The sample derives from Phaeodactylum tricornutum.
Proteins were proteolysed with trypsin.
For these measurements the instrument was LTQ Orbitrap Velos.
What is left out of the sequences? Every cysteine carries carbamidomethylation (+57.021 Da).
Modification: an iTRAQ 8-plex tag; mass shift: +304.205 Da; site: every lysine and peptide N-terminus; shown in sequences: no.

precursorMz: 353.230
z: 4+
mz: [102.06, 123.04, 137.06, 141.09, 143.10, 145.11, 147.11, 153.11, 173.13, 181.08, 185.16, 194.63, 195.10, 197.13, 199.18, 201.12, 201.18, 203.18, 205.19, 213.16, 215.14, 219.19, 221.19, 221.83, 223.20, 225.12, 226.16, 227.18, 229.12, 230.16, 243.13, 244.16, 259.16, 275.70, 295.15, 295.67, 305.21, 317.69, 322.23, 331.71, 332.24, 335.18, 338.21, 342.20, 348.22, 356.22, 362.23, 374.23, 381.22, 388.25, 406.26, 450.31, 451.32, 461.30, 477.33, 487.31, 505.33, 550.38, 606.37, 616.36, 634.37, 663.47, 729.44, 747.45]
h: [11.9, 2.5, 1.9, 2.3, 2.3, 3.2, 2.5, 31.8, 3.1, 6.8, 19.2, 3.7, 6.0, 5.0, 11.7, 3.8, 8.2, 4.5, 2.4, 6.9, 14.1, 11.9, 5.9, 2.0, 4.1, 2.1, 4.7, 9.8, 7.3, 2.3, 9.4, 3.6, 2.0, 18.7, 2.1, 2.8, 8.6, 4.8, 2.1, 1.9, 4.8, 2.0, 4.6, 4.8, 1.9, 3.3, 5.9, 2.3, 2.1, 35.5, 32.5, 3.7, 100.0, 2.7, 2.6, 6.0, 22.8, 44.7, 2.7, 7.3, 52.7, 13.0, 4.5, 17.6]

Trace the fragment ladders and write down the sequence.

Converting the precursor at m/z 353.230 (4+) to neutral mass gives 1408.891 Da.

The y ions, taken from the C-terminus, build up from water plus a proton (19.018):
y1 451.32: +432.30 = K(+304.21)
y2 550.38: +99.06 = V
y3 663.47: +113.09 = L/I
Final y -> MH+: 746.43 = an unread stretch

Reading from the N-terminal end, the b series starts at a proton (1.007):
b1 406.26: +405.25 = T with the terminal +304.21
b2 505.33: +99.07 = V
b3 634.37: +129.04 = E
b4 747.45: +113.08 = L/I
Subtracting water and the last b ion from MH+: 644.44 = an unread stretch

Peptide matched to the spectrum: TVEILVK, computed mass 1408.911 Da. Telling L from I takes more than these masses.

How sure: 90%
Assignments: 102.06 [Imm-E]; 185.16 [int LV-CO]; 199.18 [int IL-CO]; 201.12 [int VE-CO]; 213.16 [int LV]; 215.14 [int EI-CO]; 225.12 [int EI-H2O]; 226.16 [y1++]; 227.18 [int IL]; 229.12 [int VE]; 243.13 [int EI]; 275.70 [y2++]; 305.21 [tag ion]; 332.24 [y3++]; 338.21 [int EIL-H2O]; 342.20 [int VEI]; 356.22 [int EIL]; 406.26 [b1]; 451.32 [y1]; 477.33 [a2]; 487.31 [b2-H2O]; 505.33 [b2]; 550.38 [y2]; 606.37 [a3]; 616.36 [b3-H2O]; 634.37 [b3]; 663.47 [y3]; 729.44 [b4-H2O]; 747.45 [b4]